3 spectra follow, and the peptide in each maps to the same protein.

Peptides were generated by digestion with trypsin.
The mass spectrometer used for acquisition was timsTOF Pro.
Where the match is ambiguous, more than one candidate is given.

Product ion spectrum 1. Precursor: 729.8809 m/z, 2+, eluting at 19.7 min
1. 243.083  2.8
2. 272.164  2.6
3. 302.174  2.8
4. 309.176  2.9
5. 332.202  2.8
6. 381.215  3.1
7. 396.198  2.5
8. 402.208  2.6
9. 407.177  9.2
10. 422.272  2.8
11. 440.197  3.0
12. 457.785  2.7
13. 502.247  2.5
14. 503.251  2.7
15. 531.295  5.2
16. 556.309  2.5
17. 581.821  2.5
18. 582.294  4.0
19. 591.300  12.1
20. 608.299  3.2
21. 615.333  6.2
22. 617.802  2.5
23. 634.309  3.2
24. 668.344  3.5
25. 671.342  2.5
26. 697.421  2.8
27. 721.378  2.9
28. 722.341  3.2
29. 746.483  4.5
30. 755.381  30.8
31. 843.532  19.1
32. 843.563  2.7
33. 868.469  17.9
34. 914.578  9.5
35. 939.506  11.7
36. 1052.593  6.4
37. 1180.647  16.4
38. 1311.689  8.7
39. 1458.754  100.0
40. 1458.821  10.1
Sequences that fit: {"FMQLAISHEGGIR": 0.99}
Peaks accounted for:
- internal-AIS, 272.16
- b3, 407.18
- b4-H2O, 502.25
- y5, 531.30
- y11-H2O²⁺, 581.82
- b5, 591.30
- b12-NH3²⁺, 634.31
- y6, 668.34
- precursor-NH3²⁺, 721.38
- y7, 755.38
- y8, 868.47
- y9, 939.51
- y10, 1052.59
- y11, 1180.65
- y12, 1311.69
- precursor, 1458.75

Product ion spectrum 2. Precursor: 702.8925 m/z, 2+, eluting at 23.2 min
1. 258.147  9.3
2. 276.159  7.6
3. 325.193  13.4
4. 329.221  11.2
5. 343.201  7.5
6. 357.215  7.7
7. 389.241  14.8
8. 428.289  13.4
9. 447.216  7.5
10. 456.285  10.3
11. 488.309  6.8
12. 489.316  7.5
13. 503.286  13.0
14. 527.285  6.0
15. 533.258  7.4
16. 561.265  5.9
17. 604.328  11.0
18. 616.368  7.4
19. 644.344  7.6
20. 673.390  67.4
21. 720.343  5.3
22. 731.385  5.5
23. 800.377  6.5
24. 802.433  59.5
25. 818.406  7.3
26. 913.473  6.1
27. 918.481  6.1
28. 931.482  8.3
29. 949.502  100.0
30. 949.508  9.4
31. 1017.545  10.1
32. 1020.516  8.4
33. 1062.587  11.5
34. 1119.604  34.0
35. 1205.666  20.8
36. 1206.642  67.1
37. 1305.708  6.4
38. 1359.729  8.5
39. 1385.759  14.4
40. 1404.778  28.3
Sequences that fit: {"VVSGLFEGQVIEK": 0.99}
Peaks accounted for:
- y2-H2O, 258.15
- y2, 276.16
- b4, 343.20
- internal-VSGL, 357.22
- y3, 389.24
- a5, 428.29
- b5, 456.29
- y4, 488.31
- y5, 616.37
- y6, 673.39
- y7, 802.43
- y8, 949.50
- y9, 1062.59
- y10, 1119.60
- y11, 1206.64
- y12, 1305.71
- precursor, 1404.78

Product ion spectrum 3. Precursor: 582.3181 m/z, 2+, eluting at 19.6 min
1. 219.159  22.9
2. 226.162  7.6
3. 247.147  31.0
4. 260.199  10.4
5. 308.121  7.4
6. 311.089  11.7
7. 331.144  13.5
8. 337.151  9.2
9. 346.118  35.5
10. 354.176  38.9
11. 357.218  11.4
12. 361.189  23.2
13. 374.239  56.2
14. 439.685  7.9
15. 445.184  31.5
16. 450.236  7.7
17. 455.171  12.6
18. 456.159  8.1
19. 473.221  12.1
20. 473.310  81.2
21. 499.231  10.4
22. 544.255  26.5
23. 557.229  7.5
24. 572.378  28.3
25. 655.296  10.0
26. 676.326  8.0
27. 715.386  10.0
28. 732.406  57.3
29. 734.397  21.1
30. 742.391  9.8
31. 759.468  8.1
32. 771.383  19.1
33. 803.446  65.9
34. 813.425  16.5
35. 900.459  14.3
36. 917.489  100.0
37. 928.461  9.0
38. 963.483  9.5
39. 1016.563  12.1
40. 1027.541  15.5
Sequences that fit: {"FVNAC[+57.0215]VVNLK": 0.99}
Peaks accounted for:
- b2, 247.15
- y2, 260.20
- internal-AC[+57.0215]V, 331.14
- internal-NAC[+57.0215], 346.12
- y3-NH3, 357.22
- b3, 361.19
- y3, 374.24
- internal-C[+57.0215]VVN, 473.22
- y4, 473.31
- y5, 572.38
- y6-NH3, 715.39
- y6, 732.41
- y7, 803.45
- y8-NH3, 900.46
- y8, 917.49
- y9, 1016.56

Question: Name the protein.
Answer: Myosin-A (PBANKA_1355700, A0A509ATE8).

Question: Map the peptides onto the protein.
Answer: FMQLAISHEGGIR (251-263), FVNACVVNLK (556-565), VVSGLFEGQVIEK (620-632).

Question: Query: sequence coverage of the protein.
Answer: Coverage = 36/817 residues = 4%.